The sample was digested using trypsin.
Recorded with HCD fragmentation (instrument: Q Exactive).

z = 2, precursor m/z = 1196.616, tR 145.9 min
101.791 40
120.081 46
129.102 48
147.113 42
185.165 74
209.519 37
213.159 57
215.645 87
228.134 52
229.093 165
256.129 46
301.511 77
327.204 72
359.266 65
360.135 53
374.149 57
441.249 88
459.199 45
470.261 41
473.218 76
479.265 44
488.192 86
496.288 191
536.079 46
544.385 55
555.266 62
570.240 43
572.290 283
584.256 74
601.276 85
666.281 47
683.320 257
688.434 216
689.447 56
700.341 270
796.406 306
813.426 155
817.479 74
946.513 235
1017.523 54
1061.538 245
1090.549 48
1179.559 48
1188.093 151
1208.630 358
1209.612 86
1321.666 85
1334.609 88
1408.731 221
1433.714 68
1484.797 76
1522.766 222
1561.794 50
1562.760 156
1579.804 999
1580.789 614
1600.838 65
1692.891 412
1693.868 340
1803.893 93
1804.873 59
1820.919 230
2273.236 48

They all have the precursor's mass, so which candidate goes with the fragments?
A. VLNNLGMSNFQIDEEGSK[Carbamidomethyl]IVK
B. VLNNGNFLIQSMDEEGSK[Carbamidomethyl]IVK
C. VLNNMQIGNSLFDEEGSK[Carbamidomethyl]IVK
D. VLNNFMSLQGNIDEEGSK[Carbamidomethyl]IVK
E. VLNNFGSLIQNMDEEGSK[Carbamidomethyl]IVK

VLNNMQIGNSLFDEEGSK[Carbamidomethyl]IVK, choice C.

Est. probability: 90%
Ion assignments: y14 (1579.804) | y15 (1692.891) | y10 (1208.630) | b7-NH3 (796.406) | b5 (572.290) | b6 (700.341) | b6-NH3 (683.320) | y9 (1061.538) | y8 (946.513) | y16 (1820.919) | y13 (1522.766) | y12 (1408.731) | y6 (688.434) | internal-NN (229.093) | y14-NH3 (1562.760) | b7 (813.426) | prec-NH3(2+) (1188.093) | y16-NH3 (1803.893) | b4 (441.249) | internal-NNMQ (488.192) | internal-LNNM (473.218) | y7 (817.479) | a2 (185.165) | b3 (327.204) | y3 (359.266) | b5-NH3 (555.266) | internal-NMQ (374.149) | b2 (213.159) | y4 (544.385) | internal-NNM (360.135) | internal-LN (228.134) | y14-H2O (1561.794) | y19(2+) (1090.549) | y1-H2O (129.102) | F immonium (120.081) | y1 (147.113)